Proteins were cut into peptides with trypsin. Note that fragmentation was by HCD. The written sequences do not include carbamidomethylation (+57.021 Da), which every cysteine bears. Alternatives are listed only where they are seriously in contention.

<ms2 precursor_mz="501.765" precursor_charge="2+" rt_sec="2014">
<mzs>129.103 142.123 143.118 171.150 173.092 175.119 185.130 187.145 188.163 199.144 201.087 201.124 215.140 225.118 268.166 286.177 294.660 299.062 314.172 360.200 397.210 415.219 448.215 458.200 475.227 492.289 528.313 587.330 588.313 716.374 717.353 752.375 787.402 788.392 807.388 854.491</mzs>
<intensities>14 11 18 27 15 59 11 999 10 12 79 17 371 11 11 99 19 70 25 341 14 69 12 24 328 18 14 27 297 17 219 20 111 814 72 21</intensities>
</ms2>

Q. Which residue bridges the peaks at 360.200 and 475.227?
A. Between the peaks lies a gap of 115.027, matching asparagine (N) with deamidation, for which the residue mass is 115.027.

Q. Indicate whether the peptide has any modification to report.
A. Yes; deamidation on N6.

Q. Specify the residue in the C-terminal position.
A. R, that is, arginine.

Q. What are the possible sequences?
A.
  TLAEIN(deam)ANR (95%)

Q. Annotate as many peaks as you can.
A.
* 173.092 = int(AE-CO)
* 175.119 = y1
* 185.130 = int(LA)
* 187.145 = a2
* 201.087 = int(AE)
* 215.140 = b2
* 268.166 = b3-H2O
* 286.177 = b3
* 294.660 = y5^2
* 314.172 = int(LAE)
* 360.200 = y3
* 397.210 = b4-H2O
* 415.219 = b4
* 458.200 = y4-NH3
* 475.227 = y4
* 588.313 = y5
* 717.353 = y6
* 788.392 = y7